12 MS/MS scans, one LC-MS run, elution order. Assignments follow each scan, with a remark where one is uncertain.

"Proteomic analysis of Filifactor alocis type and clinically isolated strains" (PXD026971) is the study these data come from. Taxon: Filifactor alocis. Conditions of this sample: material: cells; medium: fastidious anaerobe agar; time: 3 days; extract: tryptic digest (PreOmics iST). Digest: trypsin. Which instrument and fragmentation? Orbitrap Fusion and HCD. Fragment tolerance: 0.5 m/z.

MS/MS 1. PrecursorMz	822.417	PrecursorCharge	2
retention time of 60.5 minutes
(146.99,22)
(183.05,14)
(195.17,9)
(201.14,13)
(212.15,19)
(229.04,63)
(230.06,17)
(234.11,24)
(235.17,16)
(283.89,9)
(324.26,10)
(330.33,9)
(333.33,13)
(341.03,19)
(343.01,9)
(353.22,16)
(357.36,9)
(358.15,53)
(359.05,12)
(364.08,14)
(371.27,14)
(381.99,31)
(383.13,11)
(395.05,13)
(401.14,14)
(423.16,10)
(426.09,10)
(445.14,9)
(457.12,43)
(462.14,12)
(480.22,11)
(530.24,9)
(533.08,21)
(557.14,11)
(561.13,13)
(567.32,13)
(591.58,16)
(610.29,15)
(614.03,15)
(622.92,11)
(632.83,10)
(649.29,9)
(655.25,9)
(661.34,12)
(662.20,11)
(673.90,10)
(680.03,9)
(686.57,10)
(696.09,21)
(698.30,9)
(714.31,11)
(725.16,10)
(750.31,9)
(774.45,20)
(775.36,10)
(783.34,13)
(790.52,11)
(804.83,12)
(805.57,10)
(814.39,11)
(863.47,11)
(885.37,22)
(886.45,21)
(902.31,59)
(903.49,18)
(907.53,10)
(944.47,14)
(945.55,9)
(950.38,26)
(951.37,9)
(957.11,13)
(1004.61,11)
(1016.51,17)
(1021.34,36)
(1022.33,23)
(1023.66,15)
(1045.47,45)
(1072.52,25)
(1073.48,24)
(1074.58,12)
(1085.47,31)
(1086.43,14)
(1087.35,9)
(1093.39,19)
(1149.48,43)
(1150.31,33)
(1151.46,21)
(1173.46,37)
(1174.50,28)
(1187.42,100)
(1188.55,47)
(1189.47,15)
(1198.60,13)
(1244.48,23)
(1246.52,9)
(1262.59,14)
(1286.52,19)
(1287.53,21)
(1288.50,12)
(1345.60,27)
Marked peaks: y_1 +K = 146.99 | y_2 +S = 234.11 | y_4 +EV = 462.14 | y_5 +A = 533.08 | y_6 +Q = 661.34 | y_7 +L = 774.45 | y_8 +Q = 902.31 | y_10 +GI = 1072.52 | y_11 +N[Deamidated] = 1187.42 | y_12 +V = 1286.52 | b_2 +NN = 229.04 | b_3 +E = 358.15 | b_4 +V = 457.12 | y_4-17 = 445.14 | y_8-17 = 885.37 | b_3-17 = 341.03 | b_3 M+1 = 359.05 | y_7 M+1 = 775.36 | y_8 M+1 = 903.49 | y_11 M+1 = 1188.55
Ranking:
#1 NNEVN[Deamidated]GIQLQAEVSK | 0.45
#2 NNEVNGIQ[Deamidated]LQAEVSK | 0.30
#3 NNEVNGIQLQ[Deamidated]AEVSK | 0.20
Same sequence; the site is what is uncertain.

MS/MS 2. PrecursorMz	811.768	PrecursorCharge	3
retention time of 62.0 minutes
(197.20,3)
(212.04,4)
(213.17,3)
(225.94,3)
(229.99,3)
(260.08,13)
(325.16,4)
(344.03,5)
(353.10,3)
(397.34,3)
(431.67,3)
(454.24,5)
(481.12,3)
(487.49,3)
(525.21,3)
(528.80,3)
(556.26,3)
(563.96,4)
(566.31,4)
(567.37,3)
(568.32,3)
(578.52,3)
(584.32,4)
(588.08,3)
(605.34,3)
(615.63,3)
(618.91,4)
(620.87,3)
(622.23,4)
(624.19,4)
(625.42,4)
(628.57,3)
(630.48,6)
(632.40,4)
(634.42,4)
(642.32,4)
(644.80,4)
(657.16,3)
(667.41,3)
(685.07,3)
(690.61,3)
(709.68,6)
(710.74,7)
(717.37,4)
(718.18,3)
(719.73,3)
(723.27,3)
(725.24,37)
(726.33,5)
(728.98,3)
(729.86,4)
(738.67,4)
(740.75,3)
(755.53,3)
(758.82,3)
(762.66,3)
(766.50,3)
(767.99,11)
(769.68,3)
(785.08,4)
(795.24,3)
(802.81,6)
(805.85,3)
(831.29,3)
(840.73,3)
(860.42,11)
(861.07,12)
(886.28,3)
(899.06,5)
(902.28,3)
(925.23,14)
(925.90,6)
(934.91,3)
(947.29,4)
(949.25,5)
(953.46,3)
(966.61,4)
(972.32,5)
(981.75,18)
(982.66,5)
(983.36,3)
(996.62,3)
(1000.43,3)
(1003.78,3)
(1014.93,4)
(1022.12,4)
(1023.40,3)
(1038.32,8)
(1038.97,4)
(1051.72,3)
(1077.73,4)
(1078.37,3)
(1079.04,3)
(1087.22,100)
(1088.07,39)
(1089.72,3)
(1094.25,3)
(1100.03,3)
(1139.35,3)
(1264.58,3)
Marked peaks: y_7 = 717.37 | y_16(2+) = 860.42 | y_17(2+) +E = 925.23 | y_18(2+) +L = 981.75 | y_19(2+) +N = 1038.32 | y_21(3+) +KP = 767.99 | b_5 = 584.32 | b_2 or y_2 = 260.08 | y_20(3+) or b_20(3+) = 725.24 | y_20(2+) or b_20(2+) = 1087.22
Ranking:
#1 MKPNLETSIYARPVDAEGTVLK isolated at M+1 | 0.90

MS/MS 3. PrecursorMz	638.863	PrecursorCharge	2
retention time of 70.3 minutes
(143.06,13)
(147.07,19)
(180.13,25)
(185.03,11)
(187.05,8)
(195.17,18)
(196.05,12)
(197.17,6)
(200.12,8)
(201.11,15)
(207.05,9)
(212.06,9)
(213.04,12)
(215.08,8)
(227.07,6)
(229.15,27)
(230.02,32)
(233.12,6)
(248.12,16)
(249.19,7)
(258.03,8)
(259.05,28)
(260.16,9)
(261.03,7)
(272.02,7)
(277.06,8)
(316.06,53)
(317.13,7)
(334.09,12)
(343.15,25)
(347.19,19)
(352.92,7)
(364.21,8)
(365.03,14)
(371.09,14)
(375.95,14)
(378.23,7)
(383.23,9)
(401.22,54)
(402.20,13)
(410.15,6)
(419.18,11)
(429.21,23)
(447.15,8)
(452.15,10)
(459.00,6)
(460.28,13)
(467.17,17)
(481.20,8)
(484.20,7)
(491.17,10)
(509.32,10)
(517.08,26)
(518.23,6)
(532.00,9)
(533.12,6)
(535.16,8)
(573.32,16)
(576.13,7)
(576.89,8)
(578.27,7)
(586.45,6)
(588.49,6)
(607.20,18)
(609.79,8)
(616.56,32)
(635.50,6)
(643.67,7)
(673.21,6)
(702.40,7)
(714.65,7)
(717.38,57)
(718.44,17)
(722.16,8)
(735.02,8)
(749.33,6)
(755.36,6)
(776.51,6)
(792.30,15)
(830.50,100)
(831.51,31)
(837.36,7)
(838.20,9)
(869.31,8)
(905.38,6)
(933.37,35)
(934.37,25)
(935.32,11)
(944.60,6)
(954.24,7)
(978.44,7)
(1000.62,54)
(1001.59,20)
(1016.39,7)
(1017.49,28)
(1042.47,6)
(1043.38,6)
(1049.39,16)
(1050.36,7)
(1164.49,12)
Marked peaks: y_1 +K = 147.07 | y_2 +T = 248.12 | y_3 +V = 347.19 | y_4 +I = 460.28 | y_6 +VG = 616.56 | y_7 +T = 717.38 | y_8 +L = 830.50 | y_10 +GI = 1000.62 | b_2 +EM[Oxidation] = 277.06 | b_3 +G = 334.09 | b_4 +I = 447.15 | b_2-18 = 259.05 | b_3-18 = 316.06 | b_4-18 = 429.21 | a_4 = 419.18 | y_7 M+1 = 718.44 | y_8 M+1 = 831.51 | y_10 M+1 = 1001.59
Ranking:
#1 EM[Oxidation]GILTVGIVTK | 0.99

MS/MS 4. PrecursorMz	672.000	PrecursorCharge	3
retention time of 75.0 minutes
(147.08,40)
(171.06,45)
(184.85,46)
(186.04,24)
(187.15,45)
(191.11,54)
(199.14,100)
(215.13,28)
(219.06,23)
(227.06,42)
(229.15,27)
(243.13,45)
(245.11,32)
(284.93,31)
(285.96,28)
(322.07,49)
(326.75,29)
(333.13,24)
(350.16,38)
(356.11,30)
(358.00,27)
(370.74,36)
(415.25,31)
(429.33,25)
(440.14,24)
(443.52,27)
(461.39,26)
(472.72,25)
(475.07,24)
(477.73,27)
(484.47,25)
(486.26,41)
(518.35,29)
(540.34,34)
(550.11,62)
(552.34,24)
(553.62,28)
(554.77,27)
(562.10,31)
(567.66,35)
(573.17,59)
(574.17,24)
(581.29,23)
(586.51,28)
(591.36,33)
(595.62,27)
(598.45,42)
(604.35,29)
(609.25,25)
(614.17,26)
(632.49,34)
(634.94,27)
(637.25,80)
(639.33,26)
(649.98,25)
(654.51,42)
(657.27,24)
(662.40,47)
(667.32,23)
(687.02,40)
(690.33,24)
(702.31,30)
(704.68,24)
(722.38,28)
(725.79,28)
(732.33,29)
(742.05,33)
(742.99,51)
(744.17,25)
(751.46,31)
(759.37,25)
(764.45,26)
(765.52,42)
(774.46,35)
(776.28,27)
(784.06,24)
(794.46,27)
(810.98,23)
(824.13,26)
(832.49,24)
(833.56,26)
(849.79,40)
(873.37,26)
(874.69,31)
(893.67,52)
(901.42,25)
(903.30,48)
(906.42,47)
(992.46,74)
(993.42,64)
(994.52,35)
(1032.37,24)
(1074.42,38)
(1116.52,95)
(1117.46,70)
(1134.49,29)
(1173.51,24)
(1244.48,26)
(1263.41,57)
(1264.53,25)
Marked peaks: y_2 +M[Oxidation]R = 322.07 | y_5 +GGN = 550.11 | y_6 +S = 637.25 | y_8(2+) +EI = 440.14 | b_6 = 609.25 | b_7 +I = 722.38 | b_9 +AL = 906.42 | b_11 +ID = 1134.49 | b_11(2+) = 567.66 | b_12(2+) +E = 632.49 | b_14(2+) or y_7-18 = 732.33
Ranking:
#1 VGEDAHIALIDEISGGNM[Oxidation]R isolated at M+1 | 0.99

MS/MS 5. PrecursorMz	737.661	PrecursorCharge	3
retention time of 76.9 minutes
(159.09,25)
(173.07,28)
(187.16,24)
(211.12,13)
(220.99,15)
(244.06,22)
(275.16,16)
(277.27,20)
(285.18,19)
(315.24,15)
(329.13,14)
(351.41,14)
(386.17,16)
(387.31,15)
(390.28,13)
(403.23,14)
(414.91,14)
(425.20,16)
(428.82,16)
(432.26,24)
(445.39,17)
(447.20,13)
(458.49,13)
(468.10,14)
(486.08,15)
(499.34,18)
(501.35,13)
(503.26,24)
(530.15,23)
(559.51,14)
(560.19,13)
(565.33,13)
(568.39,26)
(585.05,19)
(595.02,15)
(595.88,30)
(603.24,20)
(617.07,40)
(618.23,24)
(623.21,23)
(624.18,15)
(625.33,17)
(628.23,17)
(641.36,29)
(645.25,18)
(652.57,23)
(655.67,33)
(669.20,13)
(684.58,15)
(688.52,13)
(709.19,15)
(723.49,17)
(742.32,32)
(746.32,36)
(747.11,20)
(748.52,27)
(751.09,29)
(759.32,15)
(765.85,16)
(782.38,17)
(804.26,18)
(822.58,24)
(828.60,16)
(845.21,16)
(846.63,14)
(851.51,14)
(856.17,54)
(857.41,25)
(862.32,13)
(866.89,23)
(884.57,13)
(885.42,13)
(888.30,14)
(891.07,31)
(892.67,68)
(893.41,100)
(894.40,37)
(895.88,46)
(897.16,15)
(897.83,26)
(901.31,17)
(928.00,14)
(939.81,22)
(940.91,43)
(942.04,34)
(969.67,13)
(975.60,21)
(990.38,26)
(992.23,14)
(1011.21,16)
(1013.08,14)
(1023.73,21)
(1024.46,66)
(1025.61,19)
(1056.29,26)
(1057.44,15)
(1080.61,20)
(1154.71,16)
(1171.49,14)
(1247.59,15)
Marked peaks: y_2 +QK = 275.16 | y_3 +Q = 403.23 | y_5 +VD = 617.07 | y_6 +E = 746.32 | y_7 +F = 893.41 | y_8 +Y = 1056.29 | b_4 = 595.02 | b_5 +F = 742.32 | b_6 +N = 856.17 | b_6(2+) = 428.82 | y_7 M+1 = 894.40 | y_8 M+1 = 1057.44
Ranking:
#1 M[Oxidation]HFYFNPSNYFEVDQQK isolated at M+1 | 0.98

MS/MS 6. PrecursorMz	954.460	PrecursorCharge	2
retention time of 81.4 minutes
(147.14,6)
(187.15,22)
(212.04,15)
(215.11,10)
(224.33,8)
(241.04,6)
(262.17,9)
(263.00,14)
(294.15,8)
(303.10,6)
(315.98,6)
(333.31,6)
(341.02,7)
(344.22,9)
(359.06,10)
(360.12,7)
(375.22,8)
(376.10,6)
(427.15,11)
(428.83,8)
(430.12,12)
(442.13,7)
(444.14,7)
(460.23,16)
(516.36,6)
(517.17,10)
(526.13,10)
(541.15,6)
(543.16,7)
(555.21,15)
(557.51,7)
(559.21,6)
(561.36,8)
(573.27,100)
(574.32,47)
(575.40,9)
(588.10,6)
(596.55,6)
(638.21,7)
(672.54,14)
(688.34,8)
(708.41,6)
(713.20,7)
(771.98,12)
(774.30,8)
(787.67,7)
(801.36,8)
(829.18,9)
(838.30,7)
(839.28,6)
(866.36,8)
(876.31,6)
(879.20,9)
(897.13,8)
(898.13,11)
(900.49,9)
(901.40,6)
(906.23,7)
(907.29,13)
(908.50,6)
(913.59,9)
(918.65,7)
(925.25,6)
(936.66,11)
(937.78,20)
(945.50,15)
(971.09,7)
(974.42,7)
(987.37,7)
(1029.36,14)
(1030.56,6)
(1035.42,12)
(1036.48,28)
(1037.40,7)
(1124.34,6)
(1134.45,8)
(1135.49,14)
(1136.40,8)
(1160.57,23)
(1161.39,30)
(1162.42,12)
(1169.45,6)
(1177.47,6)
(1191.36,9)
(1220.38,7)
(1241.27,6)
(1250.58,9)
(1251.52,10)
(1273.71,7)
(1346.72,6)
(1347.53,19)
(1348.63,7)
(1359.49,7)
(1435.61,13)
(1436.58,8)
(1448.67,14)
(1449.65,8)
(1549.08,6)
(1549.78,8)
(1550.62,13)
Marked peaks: y_1 +K = 147.14 | y_2 +D = 262.17 | y_3 +L = 375.22 | y_5 +PT = 573.27 | y_6 +V = 672.54 | y_8 +DI = 900.49 | y_9 +E = 1029.36 | y_10 +M = 1160.57 | y_12 +SV = 1346.72 | y_16(2+) = 897.13 | b_2 +NP = 212.04 | b_3 +M[Oxidation] = 359.06 | b_4 +T = 460.23 | b_5 +T = 561.36 | y_5-18 = 555.21 | b_3-18 = 341.02 | b_4-18 = 442.13 | b_5-18 = 543.16 | y_5 M+1 = 574.32 | y_8 M+1 = 901.40 | y_9 M+1 = 1030.56
Ranking:
#1 NPM[Oxidation]TTSVMEDIVPTLDK isolated at M+1 | 0.99

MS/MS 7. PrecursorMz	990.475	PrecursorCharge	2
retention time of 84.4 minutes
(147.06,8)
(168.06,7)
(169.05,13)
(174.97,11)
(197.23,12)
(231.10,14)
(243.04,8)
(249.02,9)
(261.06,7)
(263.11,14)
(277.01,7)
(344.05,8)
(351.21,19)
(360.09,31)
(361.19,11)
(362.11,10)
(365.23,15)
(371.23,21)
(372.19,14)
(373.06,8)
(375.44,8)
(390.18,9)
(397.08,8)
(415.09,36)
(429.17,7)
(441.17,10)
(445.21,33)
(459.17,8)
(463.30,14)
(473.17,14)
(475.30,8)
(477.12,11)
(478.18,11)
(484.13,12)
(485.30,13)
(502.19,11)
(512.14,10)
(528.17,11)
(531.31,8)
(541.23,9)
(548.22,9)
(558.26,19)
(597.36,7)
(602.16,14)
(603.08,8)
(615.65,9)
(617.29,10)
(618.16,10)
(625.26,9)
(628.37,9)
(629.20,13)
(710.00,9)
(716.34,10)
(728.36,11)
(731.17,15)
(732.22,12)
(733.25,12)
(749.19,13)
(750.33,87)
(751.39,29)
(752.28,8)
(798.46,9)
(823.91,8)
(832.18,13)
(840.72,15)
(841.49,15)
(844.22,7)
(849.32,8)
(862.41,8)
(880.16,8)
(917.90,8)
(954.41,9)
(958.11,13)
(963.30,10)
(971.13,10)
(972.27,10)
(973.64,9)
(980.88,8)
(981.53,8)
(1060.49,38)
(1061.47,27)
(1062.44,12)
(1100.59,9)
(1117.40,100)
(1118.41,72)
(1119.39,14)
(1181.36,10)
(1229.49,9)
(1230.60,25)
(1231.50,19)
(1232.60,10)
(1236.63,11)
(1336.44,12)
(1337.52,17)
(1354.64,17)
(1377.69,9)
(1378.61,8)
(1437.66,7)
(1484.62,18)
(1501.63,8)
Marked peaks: y_1 +K = 147.06 | y_6 = 750.33 | y_7 +V = 849.32 | y_8 +N = 963.30 | y_9 +P = 1060.49 | y_10 +G = 1117.40 | y_11 +I = 1230.60 | y_12 +M[Oxidation] = 1377.69 | b_2 +DD = 231.10 | b_3 +E = 360.09 | b_4 +I = 473.17 | b_5 +E = 602.16 | b_6 +M[Oxidation] = 749.19 | b_7 +I = 862.41 | b_11 = 1229.49 | y_2-17 = 243.04 | b_6-18 = 731.17 | b_7-18 = 844.22 | a_4 = 445.21 | precursor-18(2+) = 980.88 | b_3 M+1 = 361.19 | y_6 M+1 = 751.39 | y_9 M+1 = 1061.47 | y_10 M+1 = 1118.41 | y_11 M+1 = 1231.50 | y_12 M+1 = 1378.61
Ranking:
#1 DDEIEM[Oxidation]IGPNVPTEYLK isolated at M+1 | 0.99

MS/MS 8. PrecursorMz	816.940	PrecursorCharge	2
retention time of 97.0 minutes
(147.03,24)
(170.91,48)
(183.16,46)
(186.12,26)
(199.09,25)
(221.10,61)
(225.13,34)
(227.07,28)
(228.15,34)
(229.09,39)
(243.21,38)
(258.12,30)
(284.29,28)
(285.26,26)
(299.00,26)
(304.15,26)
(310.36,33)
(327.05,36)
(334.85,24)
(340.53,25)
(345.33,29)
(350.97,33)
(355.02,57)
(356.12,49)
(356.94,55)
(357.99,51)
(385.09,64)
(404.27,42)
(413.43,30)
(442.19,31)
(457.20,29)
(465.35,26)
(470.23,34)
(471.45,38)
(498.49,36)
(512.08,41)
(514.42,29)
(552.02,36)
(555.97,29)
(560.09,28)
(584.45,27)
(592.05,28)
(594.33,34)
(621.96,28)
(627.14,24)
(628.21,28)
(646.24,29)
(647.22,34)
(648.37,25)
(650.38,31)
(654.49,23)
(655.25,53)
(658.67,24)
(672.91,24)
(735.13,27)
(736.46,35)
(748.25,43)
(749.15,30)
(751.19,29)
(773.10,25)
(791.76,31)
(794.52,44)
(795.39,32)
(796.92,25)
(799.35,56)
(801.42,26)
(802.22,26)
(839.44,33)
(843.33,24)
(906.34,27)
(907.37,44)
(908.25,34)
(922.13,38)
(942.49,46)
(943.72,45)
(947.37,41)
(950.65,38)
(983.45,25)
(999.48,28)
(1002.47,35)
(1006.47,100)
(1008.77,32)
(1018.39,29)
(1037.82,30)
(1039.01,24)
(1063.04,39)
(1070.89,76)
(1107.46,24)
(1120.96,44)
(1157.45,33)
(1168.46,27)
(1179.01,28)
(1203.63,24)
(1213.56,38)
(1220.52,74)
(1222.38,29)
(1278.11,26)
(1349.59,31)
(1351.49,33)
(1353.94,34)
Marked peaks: y_1 +K = 147.03 | y_6 = 647.22 | y_8 +LM[Oxidation] = 907.37 | y_9 +V = 1006.47 | y_11 +DV = 1220.52 | y_12 +E = 1349.59 | b_2 +AV = 170.91 | b_6 = 627.14 | b_8 +VL = 839.44 | b_11-17 = 1168.46
Ranking:
#1 AVLEDVVLM[Oxidation]QALGMK | 0.45
#2 AVLEDVVLMQALGM[Oxidation]K | 0.35
Same sequence; the site is what is uncertain.

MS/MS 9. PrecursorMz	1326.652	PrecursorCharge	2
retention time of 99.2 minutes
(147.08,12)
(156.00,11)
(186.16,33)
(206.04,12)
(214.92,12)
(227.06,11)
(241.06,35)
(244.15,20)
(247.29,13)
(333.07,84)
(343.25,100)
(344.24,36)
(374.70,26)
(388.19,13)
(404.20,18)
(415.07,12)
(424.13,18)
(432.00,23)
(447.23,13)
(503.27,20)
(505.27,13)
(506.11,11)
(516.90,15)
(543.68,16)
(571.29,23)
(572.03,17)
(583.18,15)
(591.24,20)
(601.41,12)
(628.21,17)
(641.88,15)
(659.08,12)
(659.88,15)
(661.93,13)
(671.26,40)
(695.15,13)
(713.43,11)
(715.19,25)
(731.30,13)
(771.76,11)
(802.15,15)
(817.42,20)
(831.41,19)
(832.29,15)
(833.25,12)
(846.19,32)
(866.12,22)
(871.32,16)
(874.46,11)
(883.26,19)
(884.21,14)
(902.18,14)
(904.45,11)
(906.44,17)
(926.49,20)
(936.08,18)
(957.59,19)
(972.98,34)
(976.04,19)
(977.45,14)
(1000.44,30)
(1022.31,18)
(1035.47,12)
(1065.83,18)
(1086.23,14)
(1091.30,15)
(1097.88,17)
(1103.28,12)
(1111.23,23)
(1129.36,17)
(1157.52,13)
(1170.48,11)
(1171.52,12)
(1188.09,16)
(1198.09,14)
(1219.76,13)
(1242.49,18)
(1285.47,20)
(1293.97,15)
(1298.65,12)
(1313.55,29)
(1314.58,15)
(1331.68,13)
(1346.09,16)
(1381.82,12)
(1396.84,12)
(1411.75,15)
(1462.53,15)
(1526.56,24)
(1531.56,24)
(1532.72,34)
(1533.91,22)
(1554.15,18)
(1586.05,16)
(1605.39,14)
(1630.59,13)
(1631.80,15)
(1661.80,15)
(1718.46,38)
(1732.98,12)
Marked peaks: y_1 +K = 147.08 | y_3 +PV = 343.25 | y_6 +VSV = 628.21 | y_8 +NE = 871.32 | y_9 +E = 1000.44 | y_10 +E = 1129.36 | y_11 +L = 1242.49 | y_12 +A = 1313.55 | y_14 +AF = 1531.56 | y_15 +V = 1630.59 | b_2 +GQ = 186.16 | b_3 +M[Oxidation] = 333.07 | b_4 +V = 432.00 | y_4-18 = 424.13 | b_4-17 = 415.07 | b_10-17 = 1103.28 | a_4 = 404.20 | a_8 = 906.44 | y_12 M+1 = 1314.58
Ranking:
#1 GQM[Oxidation]VPEFESVAFALEENEVSVPVK isolated at M+1 | 0.98

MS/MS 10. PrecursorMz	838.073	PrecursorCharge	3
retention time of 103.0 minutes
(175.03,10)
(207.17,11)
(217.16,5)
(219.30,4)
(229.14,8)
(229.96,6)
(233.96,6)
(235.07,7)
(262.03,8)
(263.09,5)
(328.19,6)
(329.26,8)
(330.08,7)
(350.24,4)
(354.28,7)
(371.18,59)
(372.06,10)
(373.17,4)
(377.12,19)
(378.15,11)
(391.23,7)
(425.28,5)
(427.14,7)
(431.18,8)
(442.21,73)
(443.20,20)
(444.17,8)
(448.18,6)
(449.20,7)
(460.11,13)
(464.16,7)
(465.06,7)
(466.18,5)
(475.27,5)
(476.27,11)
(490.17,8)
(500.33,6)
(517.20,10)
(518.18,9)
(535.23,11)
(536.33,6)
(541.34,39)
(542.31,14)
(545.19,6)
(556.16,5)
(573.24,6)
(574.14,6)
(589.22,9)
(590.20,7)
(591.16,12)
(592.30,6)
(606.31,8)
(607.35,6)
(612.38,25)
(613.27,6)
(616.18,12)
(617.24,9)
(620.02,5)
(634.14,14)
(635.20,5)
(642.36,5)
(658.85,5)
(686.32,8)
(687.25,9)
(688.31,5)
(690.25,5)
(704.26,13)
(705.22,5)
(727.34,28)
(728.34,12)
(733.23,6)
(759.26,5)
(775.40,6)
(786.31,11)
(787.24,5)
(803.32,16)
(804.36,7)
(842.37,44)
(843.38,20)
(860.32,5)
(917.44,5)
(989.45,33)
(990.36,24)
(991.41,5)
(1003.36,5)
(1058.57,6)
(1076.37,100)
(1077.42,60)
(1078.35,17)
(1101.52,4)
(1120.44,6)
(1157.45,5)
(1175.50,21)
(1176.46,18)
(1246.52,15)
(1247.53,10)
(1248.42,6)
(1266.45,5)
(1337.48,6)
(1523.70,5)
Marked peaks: y_1 +R = 175.03 | y_3 +PV = 371.18 | y_4 +A = 442.21 | y_5 +V = 541.34 | y_6 +A = 612.38 | y_7 +D = 727.34 | y_8 +D = 842.37 | y_9 +F = 989.45 | y_10 +S = 1076.37 | y_11 +V = 1175.50 | y_12 +A = 1246.52 | b_2 +FN = 262.03 | b_3 +D = 377.12 | b_4 +V = 476.27 | b_5 +D = 591.16 | b_6 +L = 704.26 | b_7 +V = 803.32 | b_8 +G = 860.32 | b_12 = 1266.45 | b_12(2+) = 634.14 | b_13 +A = 1337.48 | b_15 +VS = 1523.70 | y_4-17 = 425.28 | b_5-18 = 573.24 | b_6-18 = 686.32 | b_6-17 = 687.25 | b_7-17 = 786.31 | b_11-18 = 1101.52 | a_2 = 233.96 | a_4 = 448.18 | y_3 M+1 = 372.06 | y_4 M+1 = 443.20 | y_5 M+1 = 542.31 | b_5 M+1 = 592.30 | y_6 M+1 = 613.27 | b_6 M+1 = 705.22 | y_7 M+1 = 728.34 | b_7-17 M+1 = 787.24 | b_7 M+1 = 804.36 | y_8 M+1 = 843.38 | y_9 M+1 = 990.36 | y_10 M+1 = 1077.42 | y_11 M+1 = 1176.46 | y_12 M+1 = 1247.53
Ranking:
#1 FNDVDLVGSN[Deamidated]GFAVSFDDAVAPVR | 0.90

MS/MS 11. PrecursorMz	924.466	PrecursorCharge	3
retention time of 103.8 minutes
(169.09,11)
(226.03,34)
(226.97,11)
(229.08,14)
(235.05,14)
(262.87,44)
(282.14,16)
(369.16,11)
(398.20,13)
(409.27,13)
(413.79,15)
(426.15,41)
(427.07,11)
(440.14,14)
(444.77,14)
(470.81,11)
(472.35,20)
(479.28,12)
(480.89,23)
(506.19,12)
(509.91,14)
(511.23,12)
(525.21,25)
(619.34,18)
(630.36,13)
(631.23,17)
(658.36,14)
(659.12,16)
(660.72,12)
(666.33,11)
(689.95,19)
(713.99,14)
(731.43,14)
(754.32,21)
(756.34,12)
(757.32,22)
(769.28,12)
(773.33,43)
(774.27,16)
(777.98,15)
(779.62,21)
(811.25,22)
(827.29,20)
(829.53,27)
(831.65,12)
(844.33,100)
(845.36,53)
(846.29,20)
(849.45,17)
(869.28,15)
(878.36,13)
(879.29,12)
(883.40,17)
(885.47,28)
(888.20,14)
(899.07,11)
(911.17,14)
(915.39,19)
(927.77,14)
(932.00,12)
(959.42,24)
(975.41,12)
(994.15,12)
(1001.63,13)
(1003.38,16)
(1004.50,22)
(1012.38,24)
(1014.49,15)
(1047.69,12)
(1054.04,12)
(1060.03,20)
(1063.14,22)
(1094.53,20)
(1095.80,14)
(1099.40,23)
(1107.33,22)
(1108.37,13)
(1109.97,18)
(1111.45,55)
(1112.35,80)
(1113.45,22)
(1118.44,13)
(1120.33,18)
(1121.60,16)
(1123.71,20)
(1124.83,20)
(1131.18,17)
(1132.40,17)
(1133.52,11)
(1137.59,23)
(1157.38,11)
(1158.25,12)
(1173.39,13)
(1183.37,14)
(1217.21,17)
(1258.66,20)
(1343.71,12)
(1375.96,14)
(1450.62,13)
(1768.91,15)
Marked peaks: y_6 = 619.34 | y_8 +PQ = 844.33 | y_9(2+) +V = 472.35 | y_10 +A = 1014.49 | y_11 +P = 1111.45 | y_12 +F = 1258.66 | y_18 = 1768.91 | b_3 +DFY = 426.15 | b_4 +V = 525.21 | b_9 = 1003.38 | b_13 = 1343.71 | b_15(2+) +GI = 757.32 | b_18(2+) +FPA = 915.39 | a_2 = 235.05 | a_3 = 398.20 | a_9 = 975.41 | b_2 or b_4(2+) = 262.87 | y_8-17 or y_17-18(2+) = 827.29 | b_3 M+1 = 427.07 | y_8 M+1 = 845.36
Ranking:
#1 DFYVPQPGVPATAGIFPAVPQGTNN[Deamidated]GR | 0.70
#2 DFYVPQPGVPATAGIFPAVPQGTN[Deamidated]NGR | 0.20
Same sequence; the site is what is uncertain.

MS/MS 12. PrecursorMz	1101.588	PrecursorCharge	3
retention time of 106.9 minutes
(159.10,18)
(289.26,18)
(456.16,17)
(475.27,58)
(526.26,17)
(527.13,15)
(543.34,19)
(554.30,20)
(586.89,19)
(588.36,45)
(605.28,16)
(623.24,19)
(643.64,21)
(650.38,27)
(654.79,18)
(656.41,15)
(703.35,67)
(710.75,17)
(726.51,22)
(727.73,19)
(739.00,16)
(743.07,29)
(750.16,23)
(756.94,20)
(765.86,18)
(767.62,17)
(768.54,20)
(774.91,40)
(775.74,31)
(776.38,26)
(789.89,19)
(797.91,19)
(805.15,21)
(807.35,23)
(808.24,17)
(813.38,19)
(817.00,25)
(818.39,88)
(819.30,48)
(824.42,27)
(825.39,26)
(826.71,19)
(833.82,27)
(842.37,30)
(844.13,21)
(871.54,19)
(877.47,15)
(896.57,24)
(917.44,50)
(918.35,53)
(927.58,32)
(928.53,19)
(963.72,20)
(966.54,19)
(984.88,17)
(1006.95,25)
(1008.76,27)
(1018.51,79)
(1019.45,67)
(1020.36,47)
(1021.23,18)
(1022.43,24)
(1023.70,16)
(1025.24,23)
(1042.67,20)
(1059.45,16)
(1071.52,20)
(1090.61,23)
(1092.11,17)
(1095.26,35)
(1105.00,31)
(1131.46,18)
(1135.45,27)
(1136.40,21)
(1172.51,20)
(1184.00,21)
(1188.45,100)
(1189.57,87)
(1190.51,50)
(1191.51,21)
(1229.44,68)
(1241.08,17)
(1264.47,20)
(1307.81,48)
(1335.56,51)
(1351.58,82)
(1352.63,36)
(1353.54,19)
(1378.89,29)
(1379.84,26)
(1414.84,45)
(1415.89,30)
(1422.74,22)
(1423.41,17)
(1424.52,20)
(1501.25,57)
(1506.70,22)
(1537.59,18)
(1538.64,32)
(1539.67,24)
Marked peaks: y_6 = 650.38 | y_11 = 1135.45 | y_12 +E = 1264.47 | y_13 +A = 1335.56 | b_10 = 1059.45 | b_11 +I = 1172.51 | b_11(2+) = 586.89 | b_15(2+) = 743.07 | b_16(2+) +Q = 807.35 | b_17(2+) +A = 842.37 | b_19(2+) +LG = 927.58 | b_5-18 = 543.34 | b_6-18 = 656.41 | precursor-18(3+) = 1095.26 | y_11 M+1 = 1136.40
Ranking:
#1 IAM[Oxidation]QTLDGGRIGIAAQALGIAEGALDEAVAYVK isolated at M+1 | 0.75